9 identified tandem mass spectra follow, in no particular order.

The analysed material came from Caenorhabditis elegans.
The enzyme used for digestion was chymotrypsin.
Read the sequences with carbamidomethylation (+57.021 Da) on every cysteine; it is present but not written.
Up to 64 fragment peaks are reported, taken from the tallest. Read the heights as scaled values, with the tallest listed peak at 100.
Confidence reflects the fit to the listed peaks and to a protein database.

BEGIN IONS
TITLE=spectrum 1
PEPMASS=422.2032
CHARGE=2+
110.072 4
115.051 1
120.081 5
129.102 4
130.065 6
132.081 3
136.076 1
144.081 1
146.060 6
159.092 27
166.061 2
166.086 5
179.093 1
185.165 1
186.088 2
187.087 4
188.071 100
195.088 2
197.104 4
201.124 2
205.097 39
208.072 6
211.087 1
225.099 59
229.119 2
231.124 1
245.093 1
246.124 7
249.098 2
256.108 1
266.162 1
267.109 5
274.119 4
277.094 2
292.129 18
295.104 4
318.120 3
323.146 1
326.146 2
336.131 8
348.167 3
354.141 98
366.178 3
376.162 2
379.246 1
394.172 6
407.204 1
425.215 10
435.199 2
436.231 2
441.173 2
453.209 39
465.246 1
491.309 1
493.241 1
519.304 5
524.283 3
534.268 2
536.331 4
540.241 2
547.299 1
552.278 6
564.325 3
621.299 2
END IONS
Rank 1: SHEVVSW [0.99]
Monoisotopic mass: 842.3923 Da
Intensity explained: 63%
Backbone bonds with an ion: 5 of 6
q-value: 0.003
Termini: one end was not made by the enzyme
Residues whose order the peaks leave open: S1-H2
Labelled peaks: immonium H (110.072); immonium W (159.092); y1-H2O (187.087); a2 (197.104); internal-EV-CO (201.124); y1 (205.097); b2 (225.099); internal-EV (229.119); internal-HE-H2O (249.098); internal-HE (267.109); y2-H2O (274.119); y2 (292.129); a3 (326.146); b3-H2O (336.131); internal-HEV-H2O (348.167); b3 (354.141); internal-HEV (366.178); a4 (425.215); b4-H2O (435.199); b4 (453.209); internal-HEVV (465.246); a5 (524.283); b5-H2O (534.268); b5 (552.278); b6-H2O (621.299)

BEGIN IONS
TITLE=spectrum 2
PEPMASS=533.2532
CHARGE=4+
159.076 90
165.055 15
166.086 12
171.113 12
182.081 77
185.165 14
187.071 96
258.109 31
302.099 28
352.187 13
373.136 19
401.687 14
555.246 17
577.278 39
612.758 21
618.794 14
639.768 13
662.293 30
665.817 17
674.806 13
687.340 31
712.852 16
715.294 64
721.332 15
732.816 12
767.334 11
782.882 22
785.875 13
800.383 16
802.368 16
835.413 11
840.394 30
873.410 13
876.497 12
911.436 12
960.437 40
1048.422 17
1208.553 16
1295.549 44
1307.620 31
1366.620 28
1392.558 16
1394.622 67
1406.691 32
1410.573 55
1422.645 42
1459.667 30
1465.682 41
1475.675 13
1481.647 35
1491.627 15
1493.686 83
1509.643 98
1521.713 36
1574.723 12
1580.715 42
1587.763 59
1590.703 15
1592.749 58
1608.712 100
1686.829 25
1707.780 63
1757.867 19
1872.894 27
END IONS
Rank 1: ADADAVKELQESADVVVIGY, carrying a calcium ion in place of two protons (+37.947 Da) at an undetermined site [0.90]
Labelled peaks: a2 (159.076); y1 (182.081); b2 (187.071); b3 (258.109); internal-DAD (302.099); y3 (352.187); b4 (373.136); b11-NH3²⁺ (577.278); y14-NH3²⁺ (785.875); b8 (800.383); y7 (802.368); y15-NH3²⁺ (835.413); y8 (873.410); y9 (960.437); y13 (1459.667); y14 (1587.763); y15 (1686.829); y16 (1757.867); y17 (1872.894)

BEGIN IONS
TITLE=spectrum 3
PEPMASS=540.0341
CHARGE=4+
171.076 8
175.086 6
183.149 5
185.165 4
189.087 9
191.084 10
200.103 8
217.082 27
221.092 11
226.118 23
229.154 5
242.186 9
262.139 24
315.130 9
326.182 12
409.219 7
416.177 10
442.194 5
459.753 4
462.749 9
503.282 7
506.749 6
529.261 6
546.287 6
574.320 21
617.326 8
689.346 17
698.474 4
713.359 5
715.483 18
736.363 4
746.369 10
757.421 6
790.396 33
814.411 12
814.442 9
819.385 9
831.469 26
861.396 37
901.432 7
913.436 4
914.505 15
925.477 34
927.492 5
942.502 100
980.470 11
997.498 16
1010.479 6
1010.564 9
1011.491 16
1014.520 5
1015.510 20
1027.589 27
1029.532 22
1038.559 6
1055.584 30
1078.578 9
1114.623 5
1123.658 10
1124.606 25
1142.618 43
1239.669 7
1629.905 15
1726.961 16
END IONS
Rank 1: KTIREEGQISPQTDAQLKD [0.99]
Monoisotopic mass: 2156.1073 Da
Intensity explained: 61%
Backbone bonds with an ion: 11 of 18
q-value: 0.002
Termini: one end was not made by the enzyme
Residues whose order the peaks leave open: K1-E6, Q16-L17, K18-D19
Labelled peaks: internal-TD-CO (189.087); internal-AQ (200.103); internal-TD (217.082); internal-PQ (226.118); internal-LK (242.186); y2 (262.139); internal-EGQ (315.130); internal-QTDA (416.177); internal-PQTD (442.194); b8-H2O²⁺ (462.749); y4 (503.282); y5 (574.320); y6 (689.346); b6 (757.421); y7 (790.396); b7 (814.442); y8-NH3 (901.432); a8 (914.505); b8-NH3 (925.477); b8 (942.502); y9-H2O (997.498); y9 (1015.510); a9 (1027.589); b9-NH3 (1038.559); b9 (1055.584); a10 (1114.623); b10-H2O (1124.606); b10 (1142.618); b11 (1239.669)

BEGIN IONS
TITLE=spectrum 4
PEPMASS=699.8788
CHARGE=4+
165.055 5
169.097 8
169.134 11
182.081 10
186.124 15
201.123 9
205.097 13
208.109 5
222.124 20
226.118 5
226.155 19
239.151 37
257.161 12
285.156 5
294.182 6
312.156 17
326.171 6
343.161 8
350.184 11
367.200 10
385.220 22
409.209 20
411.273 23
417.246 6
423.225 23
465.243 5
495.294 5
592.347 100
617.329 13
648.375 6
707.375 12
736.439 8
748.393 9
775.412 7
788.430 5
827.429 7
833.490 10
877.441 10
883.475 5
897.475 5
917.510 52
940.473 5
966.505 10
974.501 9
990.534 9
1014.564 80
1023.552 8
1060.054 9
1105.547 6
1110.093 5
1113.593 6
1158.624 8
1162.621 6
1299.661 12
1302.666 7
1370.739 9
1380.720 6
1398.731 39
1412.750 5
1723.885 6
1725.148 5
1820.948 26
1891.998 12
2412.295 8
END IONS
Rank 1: QKQPPVDLGEGKTKEFPPLDPKGKY [0.90]
Monoisotopic mass: 2795.4858 Da
Intensity explained: 58%
Backbone bonds with an ion: 10 of 24
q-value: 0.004
Termini: one end was not made by the enzyme
Residues whose order the peaks leave open: Q1-K2, P4-V6, D7-F16, P18-L19, G23-K24
Labelled peaks: y1 (182.081); internal-GK (186.124); internal-QP (226.118); internal-PK (226.155); b2-H2O (239.151); b2 (257.161); internal-PPV (294.182); internal-PVD (312.156); internal-PLD (326.171); y3 (367.200); b3 (385.220); internal-PPVD (409.209); internal-PKGK (411.273); internal-PPLD (423.225); b4-NH3 (465.243); y4 (495.294); y5 (592.347); internal-PPLDPK (648.375); y6 (707.375); b7-H2O (775.412); y8 (917.510); y9 (1014.564); y19²⁺ (1060.054); y22 (2412.295)

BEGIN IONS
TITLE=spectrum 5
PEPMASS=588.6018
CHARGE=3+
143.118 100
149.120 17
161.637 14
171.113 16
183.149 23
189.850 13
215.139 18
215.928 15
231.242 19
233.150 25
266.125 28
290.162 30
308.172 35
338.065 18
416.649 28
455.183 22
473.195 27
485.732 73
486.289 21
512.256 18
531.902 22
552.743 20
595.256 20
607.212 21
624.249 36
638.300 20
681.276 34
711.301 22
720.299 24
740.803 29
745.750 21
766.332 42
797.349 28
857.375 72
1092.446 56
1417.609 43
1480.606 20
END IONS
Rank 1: GLHQENDLFPIDNTL + a calcium ion in place of two protons (+37.947 Da) (site open) [0.90]
Labelled peaks: a2 (143.118); b2 (171.113); y2-H2O (215.139); y2 (233.150); internal-HQ (266.125); b3-H2O (290.162); b3 (308.172); b7²⁺ (416.649); b8²⁺ (473.195); y13³⁺ (531.902); b10²⁺ (595.256); b13²⁺ (766.332); y13²⁺ (797.349); b9 (1092.446); b12 (1417.609)

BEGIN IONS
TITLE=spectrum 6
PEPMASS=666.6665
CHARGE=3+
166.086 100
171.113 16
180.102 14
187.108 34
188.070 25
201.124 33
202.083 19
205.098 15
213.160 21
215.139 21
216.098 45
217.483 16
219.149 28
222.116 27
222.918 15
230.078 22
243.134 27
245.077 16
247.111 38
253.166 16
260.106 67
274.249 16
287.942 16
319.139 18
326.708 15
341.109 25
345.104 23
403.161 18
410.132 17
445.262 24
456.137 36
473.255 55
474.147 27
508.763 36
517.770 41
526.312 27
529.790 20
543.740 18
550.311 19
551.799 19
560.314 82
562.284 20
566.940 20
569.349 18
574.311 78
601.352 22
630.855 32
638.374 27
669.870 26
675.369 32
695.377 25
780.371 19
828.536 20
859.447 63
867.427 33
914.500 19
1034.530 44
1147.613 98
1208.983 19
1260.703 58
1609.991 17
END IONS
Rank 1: KMNVKSSSTALIEDNDVF [0.90]
Monoisotopic mass: 1996.9776 Da
Intensity explained: 38%
Backbone bonds with an ion: 8 of 17
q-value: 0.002
Termini: one end was not made by the enzyme
Residues whose order the peaks leave open: K1-V4, S6-A10, D14-D16
Labelled peaks: y1 (166.086); internal-DND (345.104); a4 (445.262); b4 (473.255); internal-EDND (474.147); b10-H2O²⁺ (508.763); b10²⁺ (517.770); b11²⁺ (574.311); b5 (601.352); b12²⁺ (630.855); b13²⁺ (695.377); b16²⁺ (867.427); b10 (1034.530); b11 (1147.613); b12 (1260.703)

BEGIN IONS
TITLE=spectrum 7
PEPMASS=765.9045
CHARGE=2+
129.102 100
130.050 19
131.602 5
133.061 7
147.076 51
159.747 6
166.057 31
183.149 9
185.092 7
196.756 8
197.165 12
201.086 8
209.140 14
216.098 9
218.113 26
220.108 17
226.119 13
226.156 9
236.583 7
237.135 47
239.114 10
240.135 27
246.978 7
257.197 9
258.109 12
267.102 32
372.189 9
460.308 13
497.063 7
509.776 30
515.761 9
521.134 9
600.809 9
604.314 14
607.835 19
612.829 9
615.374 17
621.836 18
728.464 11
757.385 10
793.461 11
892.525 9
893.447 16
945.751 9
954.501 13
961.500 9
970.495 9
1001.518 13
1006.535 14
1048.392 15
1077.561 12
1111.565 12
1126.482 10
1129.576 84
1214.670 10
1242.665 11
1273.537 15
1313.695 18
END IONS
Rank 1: VHKLHEQEQIAAQ [0.99]
Monoisotopic mass: 1529.7950 Da
Intensity explained: 39%
Backbone bonds with an ion: 7 of 12
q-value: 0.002
Termini: one end was not made by the enzyme
Residues whose order the peaks leave open: V1-H2, K3-H5, E6-E8
Labelled peaks: y1-NH3 (130.050); y1 (147.076); y2-NH3 (201.086); a2 (209.140); y2 (218.113); b2 (237.135); b4-H2O (460.308); b10-H2O²⁺ (612.829); b5 (615.374); b10²⁺ (621.836); prec-NH3²⁺ (757.385); b8 (1001.518); b9-H2O (1111.565); b9 (1129.576); a10 (1214.670); b10 (1242.665); b11 (1313.695)

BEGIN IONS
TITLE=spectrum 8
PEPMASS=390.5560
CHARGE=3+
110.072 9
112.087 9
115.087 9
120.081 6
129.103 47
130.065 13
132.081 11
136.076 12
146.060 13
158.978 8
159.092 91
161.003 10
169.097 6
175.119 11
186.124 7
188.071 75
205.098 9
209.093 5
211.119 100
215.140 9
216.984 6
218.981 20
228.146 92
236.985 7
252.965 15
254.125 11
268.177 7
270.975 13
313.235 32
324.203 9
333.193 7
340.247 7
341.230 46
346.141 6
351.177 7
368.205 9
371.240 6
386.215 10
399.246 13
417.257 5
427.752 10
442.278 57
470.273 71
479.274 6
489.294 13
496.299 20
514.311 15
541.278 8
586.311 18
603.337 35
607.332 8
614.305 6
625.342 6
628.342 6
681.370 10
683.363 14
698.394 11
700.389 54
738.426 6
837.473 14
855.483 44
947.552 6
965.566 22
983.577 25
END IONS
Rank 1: ARIEPNRKW [0.99]
Monoisotopic mass: 1168.6465 Da
Intensity explained: 59%
Backbone bonds with an ion: 7 of 8
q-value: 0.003
Termini: one end was not made by the enzyme
Residues whose order the peaks leave open: A1-R2
Labelled peaks: immonium R-NH3 (112.087); immonium W (159.092); y1 (205.098); b2-NH3 (211.119); b2 (228.146); a3 (313.235); b3-NH3 (324.203); y2 (333.193); b3 (341.230); internal-PNR (368.205); internal-NRK (399.246); a4 (442.278); b4 (470.273); y3 (489.294); internal-PNRK (496.299); y4-NH3 (586.311); y4 (603.337); b6 (681.370); y5-NH3 (683.363); y5 (700.389); b7 (837.473); b8-H2O (947.552); b8 (965.566)

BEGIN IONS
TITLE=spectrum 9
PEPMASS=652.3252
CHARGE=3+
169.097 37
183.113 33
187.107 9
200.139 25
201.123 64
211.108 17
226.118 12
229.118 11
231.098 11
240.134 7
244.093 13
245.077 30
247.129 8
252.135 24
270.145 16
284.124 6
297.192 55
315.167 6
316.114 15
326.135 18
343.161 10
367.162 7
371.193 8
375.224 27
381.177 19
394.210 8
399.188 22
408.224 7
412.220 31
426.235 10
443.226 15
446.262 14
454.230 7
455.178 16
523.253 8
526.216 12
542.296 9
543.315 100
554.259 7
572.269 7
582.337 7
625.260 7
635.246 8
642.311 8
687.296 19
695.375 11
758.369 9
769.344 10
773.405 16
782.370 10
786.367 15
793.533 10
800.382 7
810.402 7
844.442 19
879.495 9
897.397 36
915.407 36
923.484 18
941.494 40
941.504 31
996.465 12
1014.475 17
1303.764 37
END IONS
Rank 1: EVDEAKQDVPATEPAKDL [0.99]
Monoisotopic mass: 1953.9531 Da
Intensity explained: 71%
Backbone bonds with an ion: 11 of 17
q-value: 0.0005
Termini: one end was not made by the enzyme
Residues whose order the peaks leave open: E1-V2, D3-Q7, D17-L18
Labelled peaks: internal-PA (169.097); internal-AK (200.139); a2 (201.123); b2-H2O (211.108); b2 (229.118); internal-TE (231.098); internal-QD (244.093); internal-DE (245.077); y2 (247.129); internal-PAT-H2O (252.135); internal-PAT (270.145); internal-PAK (297.192); internal-AKD (315.167); internal-DEA (316.114); b3-H2O (326.135); internal-QDV (343.161); y3 (375.224); internal-PATE (399.188); internal-PAKD (412.220); internal-EPAK (426.235); internal-AKQD (443.226); y4 (446.262); b4-H2O (455.178); b5-H2O (526.216); y5 (543.315); b12²⁺ (642.311); y7 (773.405); b7-H2O (782.370); b7 (800.382); y8 (844.442); b8-H2O (897.397); b8 (915.407); y9-H2O (923.484); y9 (941.494); b9-H2O (996.465); b9 (1014.475)